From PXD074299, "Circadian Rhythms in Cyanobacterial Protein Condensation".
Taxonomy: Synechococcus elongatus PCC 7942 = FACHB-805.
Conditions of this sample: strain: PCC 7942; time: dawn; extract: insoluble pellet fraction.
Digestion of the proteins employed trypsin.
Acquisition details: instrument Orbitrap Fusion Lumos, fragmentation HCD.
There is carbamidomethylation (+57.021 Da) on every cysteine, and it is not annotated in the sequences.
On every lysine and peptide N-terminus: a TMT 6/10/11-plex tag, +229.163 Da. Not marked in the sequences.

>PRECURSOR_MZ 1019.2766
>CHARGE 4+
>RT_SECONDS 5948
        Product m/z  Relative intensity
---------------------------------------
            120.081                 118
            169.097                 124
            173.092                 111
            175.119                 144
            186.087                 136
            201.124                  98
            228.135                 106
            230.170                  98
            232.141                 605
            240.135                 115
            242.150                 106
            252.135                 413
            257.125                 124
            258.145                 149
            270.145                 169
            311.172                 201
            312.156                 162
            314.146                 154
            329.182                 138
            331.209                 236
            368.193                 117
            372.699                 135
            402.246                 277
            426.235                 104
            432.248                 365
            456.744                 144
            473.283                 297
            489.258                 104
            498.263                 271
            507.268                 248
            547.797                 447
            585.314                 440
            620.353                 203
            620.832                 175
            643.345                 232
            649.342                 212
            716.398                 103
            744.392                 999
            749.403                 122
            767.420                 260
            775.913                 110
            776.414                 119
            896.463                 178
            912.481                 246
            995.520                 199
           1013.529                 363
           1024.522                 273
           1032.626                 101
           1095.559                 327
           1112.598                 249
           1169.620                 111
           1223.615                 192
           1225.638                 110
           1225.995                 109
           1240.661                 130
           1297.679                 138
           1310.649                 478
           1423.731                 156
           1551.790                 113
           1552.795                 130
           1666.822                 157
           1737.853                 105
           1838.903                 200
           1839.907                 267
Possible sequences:
#1 AMPNTPATVGAGVTAIAAGQQVTADQLSQAQEFFAAVGR, very high, 99%
Modified residues: only the fixed ones
Molecular formula: C174[13C]4H286N49[15N]O57S
Bonds covered: 26 of 38
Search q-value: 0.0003
Neutral mass: 4073.077 Da
Residues the ladder does not order: A1-M2, P3-N4, P6-A7, V13-V22
Peak labels:
ion	m/z
Imm-F	120.081
int(PA)	169.097
int(AT)	173.092
y1	175.119
int(GQ)	186.087
int(TV)	201.124
int(QV)	228.135
cleaved tag	230.170
y2	232.141
int(TVG-H2O)	240.135
int(QL)	242.150
int(TPA-H2O)	252.135
int(QQ)	257.125
int(TVG)	258.145
int(TPA)	270.145
int(QVT-H2O)	311.172
int(GQQ)	314.146
int(QVT)	329.182
y3	331.209
y4	402.246
int(PATVG)	426.235
b2	432.248
y5	473.283
y6	620.353
b4	643.345
a5	716.398
b5	744.392
y7	767.420
y8	896.463
b7	912.481
b8-H2O	995.520
b8	1013.529
y9	1024.522
y10	1095.559
b9	1112.598
b10	1169.620
y11	1223.615
b11	1240.661
b12	1297.679
y12	1310.649
y13	1423.731
y14	1551.790
y14+i	1552.795
y15	1666.822
y16	1737.853
y17	1838.903
y17+i	1839.907